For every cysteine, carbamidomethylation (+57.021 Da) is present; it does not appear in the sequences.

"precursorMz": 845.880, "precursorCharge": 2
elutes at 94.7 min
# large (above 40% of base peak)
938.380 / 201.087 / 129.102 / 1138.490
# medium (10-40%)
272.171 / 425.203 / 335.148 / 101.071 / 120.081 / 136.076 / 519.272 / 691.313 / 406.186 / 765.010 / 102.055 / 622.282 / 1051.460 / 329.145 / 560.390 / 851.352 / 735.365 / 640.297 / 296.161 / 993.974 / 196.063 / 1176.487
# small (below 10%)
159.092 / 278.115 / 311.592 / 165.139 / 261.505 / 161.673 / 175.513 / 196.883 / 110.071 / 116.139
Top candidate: (-17.03)-QIAEQSLSCGDLACR
How sure: 99%
Intensity explained: 62%; Cleavages seen: 10 of 14; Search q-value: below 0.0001; Protein match: BEN domain-containing protein 3 (Bend3, Q6PAL0); Position in protein: 252-266
Annotation:
- 101.071: imm Q
- 102.055: imm E
- 201.087: internal AE
- 296.161: b3
- 329.145: internal AEQ
- 335.148: y2
- 406.186: y3
- 425.203: b4
- 519.272: y4
- 622.282: b6-H2O
- 640.297: b6
- 691.313: y6
- 735.365: b7-H2O
- 851.352: y7
- 938.380: y8
- 1051.460: y9
- 1138.490: y10

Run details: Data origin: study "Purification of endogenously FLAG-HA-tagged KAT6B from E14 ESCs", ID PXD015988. The sample was sourced from Mus musculus. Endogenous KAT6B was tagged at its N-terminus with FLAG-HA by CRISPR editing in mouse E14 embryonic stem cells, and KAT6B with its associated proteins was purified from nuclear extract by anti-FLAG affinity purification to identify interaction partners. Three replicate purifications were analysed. Recorded for this sample: strain: E14 embryonic stem cells; material: nuclear extract; genotype: endogenous N-terminal FLAG-HA-tagged Kat6b; treatment: FLAG affinity purification, bait KAT6B; extract: anti-FLAG pull-down eluate, in-gel trypsin digest. Protein digestion was performed with trypsin. For these measurements the instrument was Orbitrap Fusion Lumos and fragmentation was done by HCD.